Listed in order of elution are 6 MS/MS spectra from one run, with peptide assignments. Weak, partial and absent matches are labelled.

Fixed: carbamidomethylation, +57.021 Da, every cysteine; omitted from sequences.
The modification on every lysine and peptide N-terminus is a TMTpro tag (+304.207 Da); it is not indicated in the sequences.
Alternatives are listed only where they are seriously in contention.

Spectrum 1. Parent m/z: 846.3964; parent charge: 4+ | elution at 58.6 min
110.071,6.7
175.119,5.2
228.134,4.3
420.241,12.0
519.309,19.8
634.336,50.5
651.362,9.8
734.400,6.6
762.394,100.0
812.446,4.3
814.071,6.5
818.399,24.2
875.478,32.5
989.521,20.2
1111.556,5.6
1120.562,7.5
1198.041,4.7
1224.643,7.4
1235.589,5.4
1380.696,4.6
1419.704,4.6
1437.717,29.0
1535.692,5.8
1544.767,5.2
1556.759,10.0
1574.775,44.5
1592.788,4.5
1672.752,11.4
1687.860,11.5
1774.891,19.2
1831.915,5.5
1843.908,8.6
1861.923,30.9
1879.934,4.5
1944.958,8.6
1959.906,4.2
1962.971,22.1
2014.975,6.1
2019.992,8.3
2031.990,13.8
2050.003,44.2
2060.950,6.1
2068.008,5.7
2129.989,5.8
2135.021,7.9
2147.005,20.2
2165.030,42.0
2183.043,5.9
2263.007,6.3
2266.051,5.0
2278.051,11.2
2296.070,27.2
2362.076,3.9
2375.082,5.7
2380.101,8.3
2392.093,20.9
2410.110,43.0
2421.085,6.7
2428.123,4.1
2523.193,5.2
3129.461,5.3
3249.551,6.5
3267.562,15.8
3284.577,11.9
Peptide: DVDQINMDSTSSLHGSS(ph)LHRPSTEQTR 55% or DVDQINMDSTSSLHGS(ph)SLHRPSTEQTR 45%
The peaks do not settle the modification site.
From protein: Family with sequence similarity 131, member B (Fam131b, F8WFH6)
Peaks accounted for for the leading candidate:
110.071,6.7 (H immonium)
175.119,5.2 (y1)
228.134,4.3 (int. IN)
420.241,12.0 (b1)
519.309,19.8 (b2)
634.336,50.5 (b3)
651.362,9.8 (?)
734.400,6.6 (a4)
762.394,100.0 (b4)
812.446,4.3 (?)
814.071,6.5 (?)
818.399,24.2 (y7)
875.478,32.5 (b5)
989.521,20.2 (b6)
1111.556,5.6 (y9)
1120.562,7.5 (b7)
1198.041,4.7 (?)
1224.643,7.4 (y10)
1235.589,5.4 (b8)
1380.696,4.6 (y12-H3PO4)
1419.704,4.6 (?)
1437.717,29.0 (y13-H3PO4)
1535.692,5.8 (y13)
1544.767,5.2 (?)
1556.759,10.0 (?)
1574.775,44.5 (y14-H3PO4)
1592.788,4.5 (?)
1672.752,11.4 (y14)
1687.860,11.5 (y15-H3PO4)
1774.891,19.2 (y16-H3PO4)
1831.915,5.5 (?)
1843.908,8.6 (?)
1861.923,30.9 (y17-H3PO4)
1879.934,4.5 (?)
1944.958,8.6 (?)
1959.906,4.2 (y17)
1962.971,22.1 (y18-H3PO4)
2014.975,6.1 (?)
2019.992,8.3 (?)
2031.990,13.8 (?)
2050.003,44.2 (y19-H3PO4)
2060.950,6.1 (y18)
2068.008,5.7 (?)
2129.989,5.8 (?)
2135.021,7.9 (?)
2147.005,20.2 (?)
2165.030,42.0 (y20-H3PO4)
2183.043,5.9 (?)
2263.007,6.3 (y20)
2266.051,5.0 (?)
2278.051,11.2 (?)
2296.070,27.2 (y21-H3PO4)
2362.076,3.9 (?)
2375.082,5.7 (?)
2380.101,8.3 (?)
2392.093,20.9 (?)
2410.110,43.0 (y22-H3PO4)
2421.085,6.7 (?)
2428.123,4.1 (?)
2523.193,5.2 (y23-H3PO4)
3129.461,5.3 (?)
3249.551,6.5 (?)
3267.562,15.8 (?)
3284.577,11.9 (?)

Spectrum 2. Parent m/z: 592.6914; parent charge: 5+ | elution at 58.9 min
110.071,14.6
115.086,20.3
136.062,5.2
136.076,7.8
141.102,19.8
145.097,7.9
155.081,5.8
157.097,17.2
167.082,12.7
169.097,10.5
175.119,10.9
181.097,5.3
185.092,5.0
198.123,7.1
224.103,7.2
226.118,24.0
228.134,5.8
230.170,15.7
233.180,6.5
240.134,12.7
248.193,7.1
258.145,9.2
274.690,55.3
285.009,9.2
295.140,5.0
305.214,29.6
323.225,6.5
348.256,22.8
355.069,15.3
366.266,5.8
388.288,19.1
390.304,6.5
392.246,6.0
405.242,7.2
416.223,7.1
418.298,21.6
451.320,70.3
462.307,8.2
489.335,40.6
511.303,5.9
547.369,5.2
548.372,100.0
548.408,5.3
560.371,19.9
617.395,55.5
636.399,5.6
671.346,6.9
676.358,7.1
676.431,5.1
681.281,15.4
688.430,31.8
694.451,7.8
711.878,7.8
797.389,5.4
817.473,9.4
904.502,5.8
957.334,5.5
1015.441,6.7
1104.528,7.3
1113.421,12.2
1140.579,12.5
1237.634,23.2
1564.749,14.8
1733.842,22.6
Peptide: LAAGAESPQPASGNS(ph)PSEDDRSK 85% or LAAGAESPQPAS(ph)GNSPSEDDRSK 15%
The peaks do not settle the modification site.
Precursor error: -0.4 ppm | From protein: Protein kinase C epsilon type (Prkce, P09216)
Peaks accounted for for the leading candidate:
110.071,14.6 (?)
115.086,20.3 (?)
136.062,5.2 (?)
136.076,7.8 (?)
141.102,19.8 (?)
145.097,7.9 (?)
155.081,5.8 (?)
157.097,17.2 (?)
167.082,12.7 (?)
169.097,10.5 (?)
175.119,10.9 (?)
181.097,5.3 (?)
185.092,5.0 (?)
198.123,7.1 (?)
224.103,7.2 (?)
226.118,24.0 (?)
228.134,5.8 (?)
230.170,15.7 (?)
233.180,6.5 (?)
240.134,12.7 (?)
248.193,7.1 (?)
258.145,9.2 (?)
274.690,55.3 (?)
285.009,9.2 (?)
295.140,5.0 (?)
305.214,29.6 (cleaved tag)
323.225,6.5 (?)
348.256,22.8 (?)
355.069,15.3 (?)
366.266,5.8 (?)
388.288,19.1 (?)
390.304,6.5 (a1)
392.246,6.0 (?)
405.242,7.2 (y4++)
416.223,7.1 (?)
418.298,21.6 (b1)
451.320,70.3 (y1)
462.307,8.2 (?)
489.335,40.6 (b2)
511.303,5.9 (?)
547.369,5.2 (?)
548.372,100.0 (?)
548.408,5.3 (?)
560.371,19.9 (b3)
617.395,55.5 (b4)
636.399,5.6 (?)
671.346,6.9 (?)
676.358,7.1 (?)
676.431,5.1 (?)
681.281,15.4 (?)
688.430,31.8 (b5)
694.451,7.8 (y3)
711.878,7.8 (?)
797.389,5.4 (?)
817.473,9.4 (b6)
904.502,5.8 (b7)
957.334,5.5 (?)
1015.441,6.7 (?)
1104.528,7.3 (?)
1113.421,12.2 (?)
1140.579,12.5 (y7)
1237.634,23.2 (y8)
1564.749,14.8 (y12-H3PO4)
1733.842,22.6 (?)

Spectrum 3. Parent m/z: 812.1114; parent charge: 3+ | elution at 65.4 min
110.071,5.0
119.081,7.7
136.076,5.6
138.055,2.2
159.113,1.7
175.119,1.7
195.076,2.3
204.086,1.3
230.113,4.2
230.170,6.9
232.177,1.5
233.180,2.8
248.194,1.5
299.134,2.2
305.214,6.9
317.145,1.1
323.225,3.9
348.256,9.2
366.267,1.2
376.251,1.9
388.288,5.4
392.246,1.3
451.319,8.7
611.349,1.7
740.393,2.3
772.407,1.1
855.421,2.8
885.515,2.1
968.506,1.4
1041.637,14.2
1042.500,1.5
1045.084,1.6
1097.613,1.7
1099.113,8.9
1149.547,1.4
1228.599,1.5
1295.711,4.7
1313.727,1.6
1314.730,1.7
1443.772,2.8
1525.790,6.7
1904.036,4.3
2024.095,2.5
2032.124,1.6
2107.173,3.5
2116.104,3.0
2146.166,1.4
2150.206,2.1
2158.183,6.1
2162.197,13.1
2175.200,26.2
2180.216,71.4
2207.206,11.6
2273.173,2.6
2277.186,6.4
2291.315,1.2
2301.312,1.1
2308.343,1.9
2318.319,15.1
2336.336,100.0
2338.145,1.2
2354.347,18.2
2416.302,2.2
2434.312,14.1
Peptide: SKS(ph)ETGDSSIFRK 85%
Precursor error: +1.5 ppm
Peaks accounted for:
110.071,5.0 (?)
119.081,7.7 (?)
136.076,5.6 (?)
138.055,2.2 (?)
159.113,1.7 (?)
175.119,1.7 (?)
195.076,2.3 (?)
204.086,1.3 (?)
230.113,4.2 (?)
230.170,6.9 (?)
232.177,1.5 (?)
233.180,2.8 (?)
248.194,1.5 (?)
299.134,2.2 (?)
305.214,6.9 (cleaved tag)
317.145,1.1 (?)
323.225,3.9 (?)
348.256,9.2 (?)
366.267,1.2 (?)
376.251,1.9 (?)
388.288,5.4 (?)
392.246,1.3 (b1)
451.319,8.7 (y1)
611.349,1.7 (?)
740.393,2.3 (?)
772.407,1.1 (?)
855.421,2.8 (?)
885.515,2.1 (?)
968.506,1.4 (?)
1041.637,14.2 (y6)
1042.500,1.5 (?)
1045.084,1.6 (?)
1097.613,1.7 (?)
1099.113,8.9 (?)
1149.547,1.4 (?)
1228.599,1.5 (?)
1295.711,4.7 (b7-H3PO4)
1313.727,1.6 (?)
1314.730,1.7 (y9)
1443.772,2.8 (y10)
1525.790,6.7 (?)
1904.036,4.3 (?)
2024.095,2.5 (?)
2032.124,1.6 (?)
2107.173,3.5 (?)
2116.104,3.0 (?)
2146.166,1.4 (?)
2150.206,2.1 (?)
2158.183,6.1 (?)
2162.197,13.1 (?)
2175.200,26.2 (?)
2180.216,71.4 (?)
2207.206,11.6 (?)
2273.173,2.6 (?)
2277.186,6.4 (?)
2291.315,1.2 (?)
2301.312,1.1 (?)
2308.343,1.9 (?)
2318.319,15.1 (?)
2336.336,100.0 (?)
2338.145,1.2 (?)
2354.347,18.2 (?)
2416.302,2.2 (?)
2434.312,14.1 (precursor)

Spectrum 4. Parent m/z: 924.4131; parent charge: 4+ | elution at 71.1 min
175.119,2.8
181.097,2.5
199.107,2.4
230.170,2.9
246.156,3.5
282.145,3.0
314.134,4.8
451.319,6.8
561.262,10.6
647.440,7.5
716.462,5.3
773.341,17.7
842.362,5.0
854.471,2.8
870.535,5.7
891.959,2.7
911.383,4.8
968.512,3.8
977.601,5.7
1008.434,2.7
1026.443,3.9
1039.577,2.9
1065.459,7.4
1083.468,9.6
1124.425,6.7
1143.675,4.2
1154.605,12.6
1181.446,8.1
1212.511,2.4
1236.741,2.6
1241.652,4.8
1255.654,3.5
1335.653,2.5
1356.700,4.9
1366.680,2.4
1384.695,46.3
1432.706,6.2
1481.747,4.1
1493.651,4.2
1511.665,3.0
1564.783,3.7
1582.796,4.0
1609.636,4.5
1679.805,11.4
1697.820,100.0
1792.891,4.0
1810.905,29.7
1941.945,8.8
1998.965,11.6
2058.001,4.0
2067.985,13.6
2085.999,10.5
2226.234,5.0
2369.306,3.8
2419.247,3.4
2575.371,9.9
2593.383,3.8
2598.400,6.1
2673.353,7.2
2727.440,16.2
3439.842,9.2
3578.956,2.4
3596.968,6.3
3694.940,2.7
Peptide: LRPCAHDTEPTDLMGSPTTEGPSS(ph)PDGEEAR 95%
Precursor error: -0.4 ppm | From protein: ArfGAP with GTPase domain, ankyrin repeat and PH domain 1 (Agap1, A0A8I6AWZ3)
Peaks accounted for:
175.119,2.8 (y1)
181.097,2.5 (int. PT-H2O)
199.107,2.4 (int. PT)
230.170,2.9 (?)
246.156,3.5 (y2)
282.145,3.0 (?)
314.134,4.8 (int. PTD)
451.319,6.8 (?)
561.262,10.6 (y5)
647.440,7.5 (?)
716.462,5.3 (?)
773.341,17.7 (y7)
842.362,5.0 (y8-H3PO4)
854.471,2.8 (?)
870.535,5.7 (?)
891.959,2.7 (?)
911.383,4.8 (?)
968.512,3.8 (?)
977.601,5.7 (?)
1008.434,2.7 (?)
1026.443,3.9 (y10-H3PO4)
1039.577,2.9 (b6)
1065.459,7.4 (?)
1083.468,9.6 (y11-H3PO4)
1124.425,6.7 (y10)
1143.675,4.2 (?)
1154.605,12.6 (b7)
1181.446,8.1 (y11)
1212.511,2.4 (y12-H3PO4)
1236.741,2.6 (?)
1241.652,4.8 (?)
1255.654,3.5 (b8)
1335.653,2.5 (?)
1356.700,4.9 (a9)
1366.680,2.4 (b9-H2O)
1384.695,46.3 (b9)
1432.706,6.2 (?)
1481.747,4.1 (b10)
1493.651,4.2 (?)
1511.665,3.0 (y15-H3PO4)
1564.783,3.7 (b11-H2O)
1582.796,4.0 (b11)
1609.636,4.5 (y15)
1679.805,11.4 (b12-H2O)
1697.820,100.0 (b12)
1792.891,4.0 (b13-H2O)
1810.905,29.7 (b13)
1941.945,8.8 (b14)
1998.965,11.6 (b15)
2058.001,4.0 (a16)
2067.985,13.6 (b16-H2O)
2085.999,10.5 (b16)
2226.234,5.0 (?)
2369.306,3.8 (?)
2419.247,3.4 (?)
2575.371,9.9 (?)
2593.383,3.8 (?)
2598.400,6.1 (?)
2673.353,7.2 (?)
2727.440,16.2 (?)
3439.842,9.2 (?)
3578.956,2.4 (?)
3596.968,6.3 (?)
3694.940,2.7 (?)

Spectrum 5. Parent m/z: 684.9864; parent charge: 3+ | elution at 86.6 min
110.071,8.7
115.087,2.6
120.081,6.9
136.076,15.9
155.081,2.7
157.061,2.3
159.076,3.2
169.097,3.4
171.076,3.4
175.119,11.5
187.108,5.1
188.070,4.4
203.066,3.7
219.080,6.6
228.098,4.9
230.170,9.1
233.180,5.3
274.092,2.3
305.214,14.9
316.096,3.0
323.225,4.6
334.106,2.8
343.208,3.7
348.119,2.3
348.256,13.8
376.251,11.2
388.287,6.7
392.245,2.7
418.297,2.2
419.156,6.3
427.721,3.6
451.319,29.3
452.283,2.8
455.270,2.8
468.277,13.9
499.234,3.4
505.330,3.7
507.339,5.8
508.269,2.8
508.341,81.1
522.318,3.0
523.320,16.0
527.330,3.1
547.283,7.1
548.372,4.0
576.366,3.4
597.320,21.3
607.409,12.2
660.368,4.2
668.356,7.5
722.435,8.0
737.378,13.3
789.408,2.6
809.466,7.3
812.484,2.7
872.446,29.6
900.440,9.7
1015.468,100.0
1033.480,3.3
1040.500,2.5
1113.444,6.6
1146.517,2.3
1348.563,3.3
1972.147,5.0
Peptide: YEAS(ph)YDMSDVGK 99%
Precursor error: -1.7 ppm | From protein: ATP-dependent 6-phosphofructokinase, platelet type (Pfkp, P47860)
Peaks accounted for:
110.071,8.7 (?)
115.087,2.6 (?)
120.081,6.9 (?)
136.076,15.9 (Y immonium)
155.081,2.7 (?)
157.061,2.3 (?)
159.076,3.2 (?)
169.097,3.4 (?)
171.076,3.4 (?)
175.119,11.5 (?)
187.108,5.1 (?)
188.070,4.4 (?)
203.066,3.7 (int. SD)
219.080,6.6 (int. MS)
228.098,4.9 (?)
230.170,9.1 (?)
233.180,5.3 (?)
274.092,2.3 (?)
305.214,14.9 (cleaved tag)
316.096,3.0 (int. DMS-H2O)
323.225,4.6 (?)
334.106,2.8 (int. DMS)
343.208,3.7 (?)
348.119,2.3 (?)
348.256,13.8 (?)
376.251,11.2 (?)
388.287,6.7 (?)
392.245,2.7 (?)
418.297,2.2 (?)
419.156,6.3 (?)
427.721,3.6 (?)
451.319,29.3 (y1)
452.283,2.8 (?)
455.270,2.8 (?)
468.277,13.9 (b1)
499.234,3.4 (?)
505.330,3.7 (?)
507.339,5.8 (?)
508.269,2.8 (?)
508.341,81.1 (y2)
522.318,3.0 (?)
523.320,16.0 (?)
527.330,3.1 (?)
547.283,7.1 (?)
548.372,4.0 (?)
576.366,3.4 (?)
597.320,21.3 (b2)
607.409,12.2 (y3)
660.368,4.2 (?)
668.356,7.5 (b3)
722.435,8.0 (y4)
737.378,13.3 (b4-H3PO4)
789.408,2.6 (?)
809.466,7.3 (y5)
812.484,2.7 (?)
872.446,29.6 (?)
900.440,9.7 (b5-H3PO4)
1015.468,100.0 (b6-H3PO4)
1033.480,3.3 (?)
1040.500,2.5 (?)
1113.444,6.6 (b6)
1146.517,2.3 (b7-H3PO4)
1348.563,3.3 (b9-H3PO4)
1972.147,5.0 (?)

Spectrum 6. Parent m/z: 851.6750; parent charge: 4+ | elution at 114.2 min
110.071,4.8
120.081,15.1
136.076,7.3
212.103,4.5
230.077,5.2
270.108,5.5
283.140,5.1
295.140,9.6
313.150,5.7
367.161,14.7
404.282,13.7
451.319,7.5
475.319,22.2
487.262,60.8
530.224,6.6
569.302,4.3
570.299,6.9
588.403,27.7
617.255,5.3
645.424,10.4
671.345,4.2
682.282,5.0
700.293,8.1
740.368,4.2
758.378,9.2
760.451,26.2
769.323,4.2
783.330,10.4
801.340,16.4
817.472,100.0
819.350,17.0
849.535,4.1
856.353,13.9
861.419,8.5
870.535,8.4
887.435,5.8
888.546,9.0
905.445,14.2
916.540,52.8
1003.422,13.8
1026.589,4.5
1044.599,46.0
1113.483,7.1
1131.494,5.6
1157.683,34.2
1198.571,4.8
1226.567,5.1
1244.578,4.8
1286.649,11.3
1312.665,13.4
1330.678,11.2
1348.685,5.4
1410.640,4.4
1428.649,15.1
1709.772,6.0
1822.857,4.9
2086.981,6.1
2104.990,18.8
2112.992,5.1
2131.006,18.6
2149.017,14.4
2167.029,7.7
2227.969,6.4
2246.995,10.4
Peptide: VALGDGVQLPPGDYSTTPGGTLFSTT(ph)PGGTR 95%
Precursor error: +1.2 ppm | From protein: Eukaryotic translation initiation factor 4E-binding protein 1 (Eif4ebp1, Q62622)
Peaks accounted for:
110.071,4.8 (?)
120.081,15.1 (F immonium)
136.076,7.3 (Y immonium)
212.103,4.5 (int. PGG)
230.077,5.2 (int. GDG)
270.108,5.5 (int. PGD)
283.140,5.1 (?)
295.140,9.6 (?)
313.150,5.7 (int. TPGG)
367.161,14.7 (int. PPGD)
404.282,13.7 (b1)
451.319,7.5 (?)
475.319,22.2 (b2)
487.262,60.8 (y5)
530.224,6.6 (int. PPGDY)
569.302,4.3 (?)
570.299,6.9 (y6-H3PO4)
588.403,27.7 (b3)
617.255,5.3 (int. PPGDYS)
645.424,10.4 (b4)
671.345,4.2 (y7-H3PO4)
682.282,5.0 (?)
700.293,8.1 (?)
740.368,4.2 (?)
758.378,9.2 (y8-H3PO4)
760.451,26.2 (b5)
769.323,4.2 (y7)
783.330,10.4 (?)
801.340,16.4 (?)
817.472,100.0 (b6)
819.350,17.0 (?)
849.535,4.1 (?)
856.353,13.9 (y8)
861.419,8.5 (?)
870.535,8.4 (?)
887.435,5.8 (?)
888.546,9.0 (a7)
905.445,14.2 (y9-H3PO4)
916.540,52.8 (b7)
1003.422,13.8 (y9)
1026.589,4.5 (b8-H2O)
1044.599,46.0 (b8)
1113.483,7.1 (?)
1131.494,5.6 (?)
1157.683,34.2 (b9)
1198.571,4.8 (?)
1226.567,5.1 (?)
1244.578,4.8 (y24++)
1286.649,11.3 (?)
1312.665,13.4 (?)
1330.678,11.2 (y14-H3PO4)
1348.685,5.4 (?)
1410.640,4.4 (y14-H2O)
1428.649,15.1 (y14)
1709.772,6.0 (?)
1822.857,4.9 (?)
2086.981,6.1 (?)
2104.990,18.8 (?)
2112.992,5.1 (?)
2131.006,18.6 (?)
2149.017,14.4 (y22-H3PO4)
2167.029,7.7 (?)
2227.969,6.4 (?)
2246.995,10.4 (y22)

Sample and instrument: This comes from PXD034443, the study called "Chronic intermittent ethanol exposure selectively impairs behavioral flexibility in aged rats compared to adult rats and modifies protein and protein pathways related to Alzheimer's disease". The sample was prepared from Rattus norvegicus. Experimental condition: material: hippocampus; time: aged (70 weeks old at start); extract: phosphopeptide enrichment; tmt mix: ethanol gavage and water gavage rats; fraction: 5. The enzyme used for digestion was trypsin. Instrument for these spectra: Q Exactive HF.